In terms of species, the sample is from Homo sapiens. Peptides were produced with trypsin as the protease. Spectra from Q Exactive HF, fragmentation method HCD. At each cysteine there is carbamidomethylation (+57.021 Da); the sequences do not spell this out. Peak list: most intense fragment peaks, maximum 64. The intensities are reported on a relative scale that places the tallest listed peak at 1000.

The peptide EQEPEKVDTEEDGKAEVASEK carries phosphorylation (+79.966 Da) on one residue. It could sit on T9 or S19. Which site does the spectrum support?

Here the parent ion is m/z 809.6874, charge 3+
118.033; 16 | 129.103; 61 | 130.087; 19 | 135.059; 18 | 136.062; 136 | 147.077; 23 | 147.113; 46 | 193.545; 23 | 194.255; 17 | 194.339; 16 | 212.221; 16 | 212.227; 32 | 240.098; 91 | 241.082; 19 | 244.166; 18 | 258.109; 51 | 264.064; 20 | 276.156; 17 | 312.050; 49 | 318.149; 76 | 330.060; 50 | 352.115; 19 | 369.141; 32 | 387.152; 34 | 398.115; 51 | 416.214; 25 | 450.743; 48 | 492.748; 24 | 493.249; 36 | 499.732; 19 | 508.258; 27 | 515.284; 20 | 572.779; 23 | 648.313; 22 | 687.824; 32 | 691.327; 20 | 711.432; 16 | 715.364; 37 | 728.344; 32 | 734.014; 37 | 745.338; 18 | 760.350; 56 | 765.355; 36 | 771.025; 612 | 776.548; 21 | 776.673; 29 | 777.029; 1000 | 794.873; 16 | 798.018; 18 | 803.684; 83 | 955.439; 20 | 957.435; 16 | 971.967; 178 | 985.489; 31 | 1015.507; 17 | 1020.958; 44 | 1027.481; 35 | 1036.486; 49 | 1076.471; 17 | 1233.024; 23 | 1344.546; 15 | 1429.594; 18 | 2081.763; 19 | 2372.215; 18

Position of the modification: S19. Written out: EQEPEKVDTEEDGKAEVAS[+79.9663]EK. Checked against y9²⁺ at 499.732, b17²⁺ at 957.435 and b12 at 1429.594: S19 fits, no fit for T9.

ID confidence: 99%
Marked peaks: [(129.10, "y1-H2O"), (130.09, "y1-NH3"), (147.11, "y1"), (240.10, "b2-H2O"), (241.08, "b2-NH3"), (258.11, "b2"), (276.16, "y2"), (369.14, "b3-H2O"), (387.15, "b3"), (416.21, "y4-H3PO4"), (450.74, "y9-H3PO4²⁺"), (499.73, "y9²⁺"), (508.26, "y10-H3PO4²⁺"), (515.28, "y5-H3PO4"), (572.78, "y11-H3PO4²⁺"), (687.82, "y13-H3PO4²⁺"), (715.36, "y7-H3PO4"), (745.34, "y14-H3PO4²⁺"), (777.03, "precursor-H3PO4³⁺"), (794.87, "y15-H3PO4²⁺"), (803.68, "precursor-H2O³⁺"), (955.44, "b8"), (957.44, "b17²⁺"), (971.97, "y18-H3PO4²⁺"), (1015.51, "y10-H3PO4"), (1020.96, "y18²⁺"), (1036.49, "y19-H3PO4²⁺"), (1429.59, "b12")]